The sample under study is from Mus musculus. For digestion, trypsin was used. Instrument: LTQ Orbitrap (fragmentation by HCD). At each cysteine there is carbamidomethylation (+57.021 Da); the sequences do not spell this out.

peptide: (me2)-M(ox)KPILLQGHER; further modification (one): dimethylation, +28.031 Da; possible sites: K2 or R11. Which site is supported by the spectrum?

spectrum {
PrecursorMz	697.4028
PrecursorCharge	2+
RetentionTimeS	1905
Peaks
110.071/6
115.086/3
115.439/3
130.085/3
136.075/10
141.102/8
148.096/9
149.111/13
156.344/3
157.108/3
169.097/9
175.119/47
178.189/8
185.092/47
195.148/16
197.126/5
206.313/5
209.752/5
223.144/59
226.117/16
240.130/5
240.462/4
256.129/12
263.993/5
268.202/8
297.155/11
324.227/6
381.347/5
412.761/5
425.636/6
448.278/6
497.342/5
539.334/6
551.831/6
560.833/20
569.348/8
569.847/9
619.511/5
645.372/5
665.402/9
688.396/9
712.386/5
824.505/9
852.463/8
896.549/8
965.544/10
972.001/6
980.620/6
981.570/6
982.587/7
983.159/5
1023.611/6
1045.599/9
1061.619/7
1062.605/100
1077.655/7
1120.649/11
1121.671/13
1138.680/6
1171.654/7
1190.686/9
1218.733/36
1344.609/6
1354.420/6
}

It sits on K2: (me2)-M(ox)K(me2)PILLQGHER. With the modification on K2 there is a fit to y1+ at 175.119, y7+ at 852.463 and y8+ at 965.544; with it on R11 there is not.

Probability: 0.90
Annotation: y1+ at 175.119 | y7+ at 852.463 | y8+ at 965.544 | y9+ at 1062.605 | y10+ at 1218.733 | b7+ at 896.549 | y1-H2O+ at 157.108 | y9-NH3+ at 1045.599 | b2-CH4SO+ at 268.202 | precursor-CH4SO++ at 665.402 | precursor-H2O++ at 688.396 | internal-PIL at 324.227 | immonium H at 110.071